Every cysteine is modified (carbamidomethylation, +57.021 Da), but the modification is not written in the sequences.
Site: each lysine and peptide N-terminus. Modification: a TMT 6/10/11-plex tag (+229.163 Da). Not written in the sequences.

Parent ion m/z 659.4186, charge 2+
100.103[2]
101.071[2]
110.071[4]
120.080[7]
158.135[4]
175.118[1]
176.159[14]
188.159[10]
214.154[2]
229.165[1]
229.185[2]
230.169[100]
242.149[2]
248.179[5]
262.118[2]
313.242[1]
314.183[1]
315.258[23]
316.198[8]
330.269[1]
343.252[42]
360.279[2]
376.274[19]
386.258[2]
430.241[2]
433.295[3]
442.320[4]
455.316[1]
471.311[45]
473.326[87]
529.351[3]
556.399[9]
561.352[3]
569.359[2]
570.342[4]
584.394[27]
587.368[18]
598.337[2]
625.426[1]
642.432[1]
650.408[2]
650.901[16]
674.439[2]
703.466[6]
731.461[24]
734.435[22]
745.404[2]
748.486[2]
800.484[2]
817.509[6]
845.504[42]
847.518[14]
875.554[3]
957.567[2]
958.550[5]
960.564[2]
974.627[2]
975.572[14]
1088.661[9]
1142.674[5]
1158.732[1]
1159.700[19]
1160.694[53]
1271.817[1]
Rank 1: LQLFNPK (prob. 99%)
Molecular formula: C57[13C]8H106N12[15N]2O14
Monoisotopic mass: 1316.8222 Da
Protein: Uncharacterized protein (NEMVEDRAFT_v1g245614, A7SJ78)
Position in protein: 251-257
Observed mass: 1316.823 Da
Order taken from the database: none
Peak labels:
- immonium Q, 101.07
- immonium F, 120.08
- internal QL-CO, 214.15
- intact tag, 230.17
- internal QL, 242.15
- internal FN, 262.12
- a1, 315.26
- b1, 343.25
- y1, 376.27
- y2-H2O, 455.32
- b2, 471.31
- y2, 473.33
- a3, 556.40
- y3-H2O, 569.36
- y3-NH3, 570.34
- b3, 584.39
- y3, 587.37
- p-H2O(2+), 650.41
- p-NH3(2+), 650.90
- a4, 703.47
- b4, 731.46
- y4, 734.44
- a5, 817.51
- b5, 845.50
- y5, 847.52
- y6-NH3, 958.55
- y6, 975.57

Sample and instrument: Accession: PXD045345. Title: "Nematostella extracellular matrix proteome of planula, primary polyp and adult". Sample: Nematostella vectensis. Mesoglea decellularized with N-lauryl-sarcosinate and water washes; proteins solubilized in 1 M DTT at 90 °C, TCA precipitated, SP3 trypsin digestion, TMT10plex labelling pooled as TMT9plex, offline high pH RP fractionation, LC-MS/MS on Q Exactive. The sample: material: decellularized mesoglea (extracellular matrix). The digesting enzyme was trypsin. Analysis was carried out on Q Exactive.